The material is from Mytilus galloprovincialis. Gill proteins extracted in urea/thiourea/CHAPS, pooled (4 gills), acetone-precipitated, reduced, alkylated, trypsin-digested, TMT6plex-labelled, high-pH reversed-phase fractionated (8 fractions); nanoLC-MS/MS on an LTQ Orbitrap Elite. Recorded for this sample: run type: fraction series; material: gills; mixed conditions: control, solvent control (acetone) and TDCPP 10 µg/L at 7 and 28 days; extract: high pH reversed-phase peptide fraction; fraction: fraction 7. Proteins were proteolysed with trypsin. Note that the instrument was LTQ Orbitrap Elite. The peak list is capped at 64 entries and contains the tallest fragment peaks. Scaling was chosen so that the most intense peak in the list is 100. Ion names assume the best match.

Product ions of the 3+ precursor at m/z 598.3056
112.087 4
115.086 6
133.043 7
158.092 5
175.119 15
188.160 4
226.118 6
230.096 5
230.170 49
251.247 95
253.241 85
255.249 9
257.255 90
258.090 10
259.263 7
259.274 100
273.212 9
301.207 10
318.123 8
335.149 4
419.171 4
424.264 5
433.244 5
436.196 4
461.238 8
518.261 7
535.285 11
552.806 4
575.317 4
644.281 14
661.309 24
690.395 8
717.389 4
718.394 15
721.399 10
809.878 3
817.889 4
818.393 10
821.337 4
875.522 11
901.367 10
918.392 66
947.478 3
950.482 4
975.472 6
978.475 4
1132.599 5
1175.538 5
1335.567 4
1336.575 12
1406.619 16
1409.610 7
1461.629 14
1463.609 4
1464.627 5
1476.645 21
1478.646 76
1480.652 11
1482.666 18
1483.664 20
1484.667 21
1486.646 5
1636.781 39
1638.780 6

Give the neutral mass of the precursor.
The m/z less the proton mass (1.00728), all multiplied by 3, is 1791.895 Da.

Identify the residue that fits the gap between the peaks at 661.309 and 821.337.
The match is cysteine (C) with carbamidomethylation: gap 160.028, residue mass 160.031.

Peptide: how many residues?
11 residues in total.

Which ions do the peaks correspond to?
175.119 y1, 335.149 y2, 436.196 y3, 661.309 y5, 821.337 y6, 918.392 y7, 301.207 b1, 461.238 b2, 518.261 b3, 875.522 b4, 1132.599 b6, 158.092 y1-NH3, 318.123 y2-NH3, 419.171 y3-NH3, 644.281 y5-NH3, 901.367 y7-NH3, 273.212 a1, 433.244 a2, 112.087 Imm-R-NH3, 133.043 Imm-C(cam), 230.170 cleaved tag

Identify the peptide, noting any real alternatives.
[TMT6plex]-AC[Carbamidomethyl]GK[TMT6plex]PC[Carbamidomethyl]PQTC[Carbamidomethyl]R [confident]

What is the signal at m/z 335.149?
The ion observed at m/z 335.149 is y2. It represents the last 2 residues (CR), charge 1+.

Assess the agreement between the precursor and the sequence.
The calculated value is m/z 598.3055, and the resulting error is +0.1 ppm.

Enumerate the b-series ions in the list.
b1, b2, b3, b4 and b6.